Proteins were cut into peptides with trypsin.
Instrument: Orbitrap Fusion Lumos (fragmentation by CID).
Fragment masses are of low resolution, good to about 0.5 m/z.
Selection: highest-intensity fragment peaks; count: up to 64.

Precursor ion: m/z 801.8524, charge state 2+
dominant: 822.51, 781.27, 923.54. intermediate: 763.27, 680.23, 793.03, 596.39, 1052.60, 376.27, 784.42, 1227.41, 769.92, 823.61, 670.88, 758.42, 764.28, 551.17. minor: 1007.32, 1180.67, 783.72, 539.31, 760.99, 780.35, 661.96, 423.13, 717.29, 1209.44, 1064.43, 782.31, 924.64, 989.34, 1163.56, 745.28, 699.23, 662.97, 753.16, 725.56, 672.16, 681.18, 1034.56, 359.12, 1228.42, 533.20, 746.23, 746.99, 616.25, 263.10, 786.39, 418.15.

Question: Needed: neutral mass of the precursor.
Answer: Using (m/z − 1.00728) × 2, the mass is 1601.690 Da.

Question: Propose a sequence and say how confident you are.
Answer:
* M[Oxidation]DC[Carbamidomethyl]QETPEGYK[TMT6plex] [0.99]

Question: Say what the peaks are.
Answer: b2 (263.10), y1 (376.27), b3 (423.13), b4-H2O (533.20), y2 (539.31), b4 (551.17), y3 (596.39), y9-H2O++ (661.96), y9++ (670.88), b5 (680.23), b5 13C (681.18), b6-H2O (763.27), b6 (781.27), b6 13C (782.31), precursor-H2O++ (793.03), y5 (822.51), y5 13C (823.61), y6 (923.54), y6 13C (924.64), b8-H2O (989.34), b8 (1007.32), y7-H2O (1034.56), y7 (1052.60), b9 (1064.43), y8-NH3 (1163.56), y8 (1180.67), b10-H2O (1209.44), b10 (1227.41), b10 13C (1228.42)